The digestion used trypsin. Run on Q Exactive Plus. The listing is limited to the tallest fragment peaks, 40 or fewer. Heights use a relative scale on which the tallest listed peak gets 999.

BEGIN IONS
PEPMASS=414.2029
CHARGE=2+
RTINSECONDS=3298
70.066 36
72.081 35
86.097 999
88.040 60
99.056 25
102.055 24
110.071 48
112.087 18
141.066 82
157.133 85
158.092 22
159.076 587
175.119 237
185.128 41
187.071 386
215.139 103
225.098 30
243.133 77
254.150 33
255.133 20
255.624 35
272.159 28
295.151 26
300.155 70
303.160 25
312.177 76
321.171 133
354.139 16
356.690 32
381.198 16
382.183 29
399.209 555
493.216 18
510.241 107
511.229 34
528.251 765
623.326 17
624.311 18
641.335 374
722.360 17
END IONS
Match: DALESHR
Confidence: 99%
Elemental formula: C33H54N12O13; Calculated mass: 826.3933 Da; Precursor error: -2.5 ppm; Intensity explained: 95%; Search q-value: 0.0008; Measured neutral mass: 826.391 Da
Annotated peaks:
175.119,y_1 +R
312.177,y_2 +H
399.209,y_3 +S
528.251,y_4 +E
641.335,y_5 +L
321.171,y_5^2
356.690,y_6^2 +A
187.071,b_2 +DA
300.155,b_3 +L
158.092,y_1-17
295.151,y_2-17
381.198,y_3-18
382.183,y_3-17
510.241,y_4-18
511.229,y_4-17
255.624,y_4-18^2
623.326,y_5-18
624.311,y_5-17
88.040,a_1
159.076,a_2
272.159,a_3
157.133,AL-28 internal
185.128,AL internal
215.139,LE-28 internal
225.098,SH internal
243.133,LE internal
354.139,ESH internal
86.097,L/I immonium
102.055,E immonium
110.071,H immonium
112.087,R-17 immonium